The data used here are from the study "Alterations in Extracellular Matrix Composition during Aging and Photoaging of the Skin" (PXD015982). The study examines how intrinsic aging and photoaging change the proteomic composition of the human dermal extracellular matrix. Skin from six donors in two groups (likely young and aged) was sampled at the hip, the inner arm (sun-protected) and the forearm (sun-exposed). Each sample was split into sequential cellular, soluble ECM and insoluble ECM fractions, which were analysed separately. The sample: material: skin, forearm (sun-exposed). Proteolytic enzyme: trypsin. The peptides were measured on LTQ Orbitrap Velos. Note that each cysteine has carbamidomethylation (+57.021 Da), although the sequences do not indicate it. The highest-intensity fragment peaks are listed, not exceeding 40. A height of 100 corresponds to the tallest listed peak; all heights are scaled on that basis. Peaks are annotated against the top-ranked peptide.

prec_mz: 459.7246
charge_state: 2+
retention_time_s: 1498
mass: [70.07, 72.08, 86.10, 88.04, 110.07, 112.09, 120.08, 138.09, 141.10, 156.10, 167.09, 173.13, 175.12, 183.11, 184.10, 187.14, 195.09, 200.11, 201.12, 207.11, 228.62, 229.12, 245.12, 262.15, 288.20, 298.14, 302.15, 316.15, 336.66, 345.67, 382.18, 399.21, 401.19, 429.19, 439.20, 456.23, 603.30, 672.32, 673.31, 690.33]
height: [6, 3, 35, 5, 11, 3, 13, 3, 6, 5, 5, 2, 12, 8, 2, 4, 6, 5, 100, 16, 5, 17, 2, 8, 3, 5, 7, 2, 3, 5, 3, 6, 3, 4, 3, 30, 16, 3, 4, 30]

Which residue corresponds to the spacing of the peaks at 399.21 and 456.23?
gap=57.02; residue=glycine (G); residue mass=57.02

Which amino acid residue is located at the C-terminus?
Arginine, i.e. R.

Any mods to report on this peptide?
No, none to report.

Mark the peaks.
a2 201.12, immonium L/I 86.10, y6 690.33, y4 456.23, b2 229.12, y5 603.30, immonium F 120.08, y1 175.12, immonium H 110.07, y2 262.15, y5^2+ 302.15, y3 399.21, int. GH 195.09, y4^2+ 228.62, int. GH-CO 167.09, b3-H2O 298.14, y6^2+ 345.67, a1 88.04, y6-NH3 673.31, int. SFGH 429.19, y6-H2O^2+ 336.66, y4-NH3 439.20, y3-NH3 382.18, immonium R-NH3 112.09, y6-H2O 672.32, b3 316.15, y2-NH3 245.12

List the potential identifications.
* DLSFGHSR [99%]

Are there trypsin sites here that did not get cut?
No.

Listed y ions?
y1, y2, y3, y4, y5 and y6.